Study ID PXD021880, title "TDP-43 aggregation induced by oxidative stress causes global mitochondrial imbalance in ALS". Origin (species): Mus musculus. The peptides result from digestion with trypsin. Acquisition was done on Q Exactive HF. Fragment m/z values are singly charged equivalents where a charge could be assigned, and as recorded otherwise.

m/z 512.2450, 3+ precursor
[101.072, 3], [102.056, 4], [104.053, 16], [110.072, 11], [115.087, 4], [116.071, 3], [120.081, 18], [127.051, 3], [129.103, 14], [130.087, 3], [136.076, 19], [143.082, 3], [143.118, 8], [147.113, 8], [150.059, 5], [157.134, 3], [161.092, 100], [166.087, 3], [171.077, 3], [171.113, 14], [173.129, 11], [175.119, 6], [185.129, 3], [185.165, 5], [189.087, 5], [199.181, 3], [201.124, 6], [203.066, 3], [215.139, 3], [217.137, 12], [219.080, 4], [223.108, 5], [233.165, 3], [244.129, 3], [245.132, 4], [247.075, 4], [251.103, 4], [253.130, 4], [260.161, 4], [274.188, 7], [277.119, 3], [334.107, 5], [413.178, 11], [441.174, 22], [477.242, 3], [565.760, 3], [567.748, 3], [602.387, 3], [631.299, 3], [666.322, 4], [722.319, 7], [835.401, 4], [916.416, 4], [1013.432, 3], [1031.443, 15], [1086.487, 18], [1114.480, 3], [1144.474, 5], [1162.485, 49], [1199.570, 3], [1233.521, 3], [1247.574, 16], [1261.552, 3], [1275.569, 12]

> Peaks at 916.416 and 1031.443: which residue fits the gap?
Between the peaks lies a gap of 115.027, matching aspartate (D), for which the residue mass is 115.027.

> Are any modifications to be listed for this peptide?
No, none to report.

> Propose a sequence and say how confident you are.
STDHPKYSDMIVAA (secure, 99%)

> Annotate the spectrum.
161.092 [y2] | 1162.485 [b10] | 441.174 [b4] | 136.076 [imm. Y] | 104.053 [imm. M] | 1247.574 [a11] | 1031.443 [b9] | 171.113 [VA internal] | 217.137 [MI-CO internal] | 1275.569 [b11] | 110.072 [imm. H] | 413.178 [a4] | 143.118 [VA-CO internal] | 722.319 [PKYSDM internal] | 189.087 [b2] | 223.108 [YS-CO internal] | 1144.474 [b10-H2O] | 334.107 [SDM internal] | 247.075 [DM internal] | 245.132 [MI internal] | 251.103 [YS internal] | 916.416 [b8] | 260.161 [y3] | 219.080 [DM-CO internal] | 666.322 [b6] | 143.082 [y2-H2O] | 171.077 [b2-H2O] | 1013.432 [b9-H2O] | 203.066 [SD internal]